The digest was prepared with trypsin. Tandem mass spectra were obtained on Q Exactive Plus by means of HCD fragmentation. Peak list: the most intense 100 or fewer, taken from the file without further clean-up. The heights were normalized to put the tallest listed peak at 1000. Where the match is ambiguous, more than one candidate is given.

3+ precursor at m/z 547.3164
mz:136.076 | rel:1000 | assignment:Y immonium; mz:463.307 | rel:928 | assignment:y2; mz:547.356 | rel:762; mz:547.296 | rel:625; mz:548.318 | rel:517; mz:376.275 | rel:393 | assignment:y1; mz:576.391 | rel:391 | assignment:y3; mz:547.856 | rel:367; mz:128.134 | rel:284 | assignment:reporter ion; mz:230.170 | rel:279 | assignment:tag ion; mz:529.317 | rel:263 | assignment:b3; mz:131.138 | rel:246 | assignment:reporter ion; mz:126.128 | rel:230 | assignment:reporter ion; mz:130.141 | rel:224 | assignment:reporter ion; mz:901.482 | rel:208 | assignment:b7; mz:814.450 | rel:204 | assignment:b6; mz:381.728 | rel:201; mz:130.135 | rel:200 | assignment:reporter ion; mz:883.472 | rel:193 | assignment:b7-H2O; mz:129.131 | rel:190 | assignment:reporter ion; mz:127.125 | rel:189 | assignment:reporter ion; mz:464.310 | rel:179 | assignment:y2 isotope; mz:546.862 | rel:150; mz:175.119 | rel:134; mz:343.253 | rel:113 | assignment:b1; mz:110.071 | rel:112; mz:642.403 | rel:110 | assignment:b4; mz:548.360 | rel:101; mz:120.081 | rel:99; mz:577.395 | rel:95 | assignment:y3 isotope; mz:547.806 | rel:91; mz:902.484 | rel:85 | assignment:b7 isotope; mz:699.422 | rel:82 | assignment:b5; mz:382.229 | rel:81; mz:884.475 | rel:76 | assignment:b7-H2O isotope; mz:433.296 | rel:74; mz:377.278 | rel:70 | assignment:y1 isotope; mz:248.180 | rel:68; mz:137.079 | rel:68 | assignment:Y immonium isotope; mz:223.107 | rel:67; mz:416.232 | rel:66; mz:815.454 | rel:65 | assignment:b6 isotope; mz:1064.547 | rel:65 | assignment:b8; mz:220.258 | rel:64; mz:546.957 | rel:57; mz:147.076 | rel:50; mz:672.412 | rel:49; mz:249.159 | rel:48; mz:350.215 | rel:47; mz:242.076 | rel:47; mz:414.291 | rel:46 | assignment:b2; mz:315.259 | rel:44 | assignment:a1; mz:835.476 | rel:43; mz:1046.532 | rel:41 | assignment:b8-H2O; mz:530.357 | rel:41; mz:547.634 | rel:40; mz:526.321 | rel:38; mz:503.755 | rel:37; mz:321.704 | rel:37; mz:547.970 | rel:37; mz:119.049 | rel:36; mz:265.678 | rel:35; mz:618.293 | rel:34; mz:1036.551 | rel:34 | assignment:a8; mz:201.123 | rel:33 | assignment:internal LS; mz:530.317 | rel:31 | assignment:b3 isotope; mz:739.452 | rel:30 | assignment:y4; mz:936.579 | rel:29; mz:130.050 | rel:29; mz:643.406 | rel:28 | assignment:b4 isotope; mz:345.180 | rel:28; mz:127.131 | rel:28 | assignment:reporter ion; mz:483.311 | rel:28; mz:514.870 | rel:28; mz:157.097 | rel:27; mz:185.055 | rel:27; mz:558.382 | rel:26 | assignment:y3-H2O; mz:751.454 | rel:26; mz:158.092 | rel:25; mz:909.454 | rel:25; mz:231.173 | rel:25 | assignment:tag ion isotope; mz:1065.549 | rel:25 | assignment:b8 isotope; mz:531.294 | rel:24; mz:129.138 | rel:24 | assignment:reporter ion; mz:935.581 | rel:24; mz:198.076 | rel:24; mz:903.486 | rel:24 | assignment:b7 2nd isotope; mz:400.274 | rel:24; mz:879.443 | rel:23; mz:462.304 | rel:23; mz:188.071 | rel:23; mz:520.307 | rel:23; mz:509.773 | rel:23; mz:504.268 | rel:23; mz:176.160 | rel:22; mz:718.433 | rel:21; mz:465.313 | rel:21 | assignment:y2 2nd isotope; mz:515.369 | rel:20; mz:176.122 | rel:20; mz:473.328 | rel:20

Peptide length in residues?
The peptide has 11 residues.

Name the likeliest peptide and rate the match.
(tmt)-IADLGDSYLSK(tmt)
Conf.: 99%
Also possible: n/a

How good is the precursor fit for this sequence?
The expected m/z is 547.3151, making the error +2.4 ppm.

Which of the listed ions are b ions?
b1, b2, b3, b4, b5, b6, b7 and b8.

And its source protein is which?
Bacterioferritin (DQK91_16975, A0A6P1ZEG7), residues 144 to 154.

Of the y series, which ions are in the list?
y1, y2, y3 and y4.